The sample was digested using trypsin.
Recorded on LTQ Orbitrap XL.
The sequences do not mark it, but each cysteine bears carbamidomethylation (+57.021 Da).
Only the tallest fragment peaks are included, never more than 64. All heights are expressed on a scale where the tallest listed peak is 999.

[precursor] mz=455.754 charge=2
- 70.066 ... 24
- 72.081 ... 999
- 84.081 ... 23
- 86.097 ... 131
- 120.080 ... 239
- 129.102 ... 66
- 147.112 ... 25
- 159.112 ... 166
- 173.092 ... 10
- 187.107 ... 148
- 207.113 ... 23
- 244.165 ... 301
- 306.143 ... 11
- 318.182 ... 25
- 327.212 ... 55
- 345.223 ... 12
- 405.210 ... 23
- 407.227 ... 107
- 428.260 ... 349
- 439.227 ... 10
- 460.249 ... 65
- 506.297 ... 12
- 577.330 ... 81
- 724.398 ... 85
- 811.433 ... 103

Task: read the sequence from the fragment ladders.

The precursor's neutral mass is 909.493 Da, given m/z 455.754 and charge 2+.

With water plus a proton (19.018) as the starting point, the y ladder from the C-terminus reads:
y1 147.112: +128.094 = K
y2 244.165: +97.053 = P
y3 407.227: +163.062 = Y
y4 506.297: +99.070 = V
y5 577.330: +71.033 = A
y6 724.398: +147.068 = F
y7 811.433: +87.035 = S
From the final y ion to the full peptide (MH+): 99.07 = V

b ladder, starting at 1.007 for a proton, read from the N-terminus:
b2 187.107: +186.100 = a gap that could be S + V
b4 405.210: +218.103 = a gap that could be A + F

Matched peptide: VSFAVYPK. Calculated mass: 909.496 Da.

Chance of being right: 99%
Interpreted peaks: 70.066 imm P | 72.081 imm V | 84.081 imm K-NH3 | 120.080 imm F | 129.102 y1-H2O | 147.112 y1 | 159.112 a2 | 187.107 b2 | 244.165 y2 | 306.143 int. SFA | 318.182 int. FAV | 405.210 b4 | 407.227 y3 | 506.297 y4 | 577.330 y5 | 724.398 y6 | 811.433 y7